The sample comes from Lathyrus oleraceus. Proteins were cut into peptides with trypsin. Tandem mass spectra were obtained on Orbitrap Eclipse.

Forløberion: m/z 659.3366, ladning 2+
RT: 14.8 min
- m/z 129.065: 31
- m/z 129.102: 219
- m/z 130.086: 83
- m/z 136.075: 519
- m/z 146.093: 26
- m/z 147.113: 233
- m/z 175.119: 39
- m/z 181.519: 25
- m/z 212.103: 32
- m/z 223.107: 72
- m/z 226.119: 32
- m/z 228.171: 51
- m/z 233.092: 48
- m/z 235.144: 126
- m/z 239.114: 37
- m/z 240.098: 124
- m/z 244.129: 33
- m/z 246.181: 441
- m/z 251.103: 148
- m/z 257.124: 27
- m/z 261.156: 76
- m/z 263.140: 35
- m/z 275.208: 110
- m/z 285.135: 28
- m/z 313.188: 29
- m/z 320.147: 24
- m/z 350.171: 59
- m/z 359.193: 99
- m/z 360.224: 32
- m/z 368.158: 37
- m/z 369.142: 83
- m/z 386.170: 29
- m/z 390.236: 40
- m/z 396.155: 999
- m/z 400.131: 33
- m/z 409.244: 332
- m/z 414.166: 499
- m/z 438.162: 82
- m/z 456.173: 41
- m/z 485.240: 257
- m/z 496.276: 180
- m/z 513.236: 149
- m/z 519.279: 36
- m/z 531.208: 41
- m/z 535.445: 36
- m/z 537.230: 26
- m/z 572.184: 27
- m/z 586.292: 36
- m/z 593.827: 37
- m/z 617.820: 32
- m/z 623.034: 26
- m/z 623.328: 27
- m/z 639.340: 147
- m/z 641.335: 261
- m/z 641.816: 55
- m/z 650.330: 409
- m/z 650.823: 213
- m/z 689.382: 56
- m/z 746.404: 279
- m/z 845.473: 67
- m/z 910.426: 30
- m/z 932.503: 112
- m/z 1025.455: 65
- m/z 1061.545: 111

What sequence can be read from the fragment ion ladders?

The 2+ precursor ion, m/z 659.3366, has neutral mass 1316.659 Da.

Take water plus a proton (19.018) as the start and read the y series from the C-terminus:
y1 147.113: +128.095 = K
y2 275.208: +128.095 = K
y3 390.236: +115.028 = D
y4 519.279: +129.043 = E
y6 689.382: +170.103 = tentatively A + V, or G + L/I, order unknown
y7 746.404: +57.022 = G
y8 845.473: +99.069 = V
y9 932.503: +87.030 = S
y10 1061.545: +129.042 = E
From the last y ion to the whole peptide (MH+): 256.12 = perhaps Q + Q

b series from the N-terminal end, starting value H+ (1.007):
b2 257.124: +256.117 = perhaps Q + Q
b3 386.170: +129.046 = E

Combined: (256.117 Da)ESVG(170.103 Da)EDKK. These steps give only the mass of each gap.

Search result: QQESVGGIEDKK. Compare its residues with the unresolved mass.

256.117 Da is QQ, whose residues add up to 256.117.
170.103 Da is GI, whose residues add up to 170.106.
Its calculated mass is 1316.657 Da, and the precursor gives 1316.659.

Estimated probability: 0.99
Annotated peaks: {"129.102": "y1-H2O", "130.086": "y1-NH3", "147.113": "y1", "226.119": "SVG-H2O internal", "239.114": "b2-H2O", "240.098": "b2-NH3", "244.129": "SVG internal", "257.124": "b2", "275.208": "y2", "368.158": "b3-H2O", "369.142": "b3-NH3", "386.170": "b3", "390.236": "y3", "456.173": "b4-NH3", "519.279": "y4", "650.330": "precursor-H2O²⁺", "650.823": "precursor-NH3²⁺", "689.382": "y6", "746.404": "y7", "845.473": "y8", "910.426": "b9-H2O", "932.503": "y9", "1025.455": "b10-H2O", "1061.545": "y10"}